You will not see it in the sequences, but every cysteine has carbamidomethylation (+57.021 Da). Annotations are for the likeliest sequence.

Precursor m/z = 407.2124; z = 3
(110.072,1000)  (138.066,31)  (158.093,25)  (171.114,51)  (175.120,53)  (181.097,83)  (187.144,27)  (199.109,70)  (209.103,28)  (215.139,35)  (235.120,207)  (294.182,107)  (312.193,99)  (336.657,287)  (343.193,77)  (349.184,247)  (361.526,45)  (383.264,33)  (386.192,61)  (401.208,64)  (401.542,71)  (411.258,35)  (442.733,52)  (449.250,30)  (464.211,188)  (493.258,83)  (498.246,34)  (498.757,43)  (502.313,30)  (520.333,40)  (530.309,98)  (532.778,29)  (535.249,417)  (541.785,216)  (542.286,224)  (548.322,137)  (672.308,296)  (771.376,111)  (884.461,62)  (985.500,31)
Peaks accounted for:
y(1): 175.12
y(3): 349.18
y(4): 464.21
y(5): 535.25
y(6): 672.31
y(6)²⁺: 336.66
y(7): 771.38
y(7)²⁺: 386.19
y(8): 884.46
y(8)²⁺: 442.73
y(9): 985.50
y(9)²⁺: 493.26
y(10)²⁺: 541.79
y(10)³⁺: 361.53
b(2): 235.12
b(4): 449.25
b(5): 548.32
b(6)²⁺: 343.19
y(1)-NH3: 158.09
y(10)-H2O²⁺: 532.78
b(5)-H2O: 530.31
parent-H2O³⁺: 401.21
PT-CO internal: 171.11
PT-H2O internal: 181.10
TL-CO internal: 187.14
PT internal: 199.11
HA internal: 209.10
TL internal: 215.14
PTL-H2O internal: 294.18
PTL internal: 312.19
PTLV internal: 411.26
H immonium: 110.07
parent-H2O³⁺ isotope: 401.54
y(10)²⁺ isotope: 542.29
Putative IDs:
- HPTLVHADSSR | 99%
PTMs: none
Calculated monoisotopic mass: 1218.6105 Da
Intensity explained: 96%
Source protein: Kinesin-like protein KIF25 (KIF25, Q9UIL4)
Residues: 187-197
Neutral mass: 1218.615 Da

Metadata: Material from Homo sapiens was analysed. The proteins underwent trypsin digestion. Fragmented by HCD.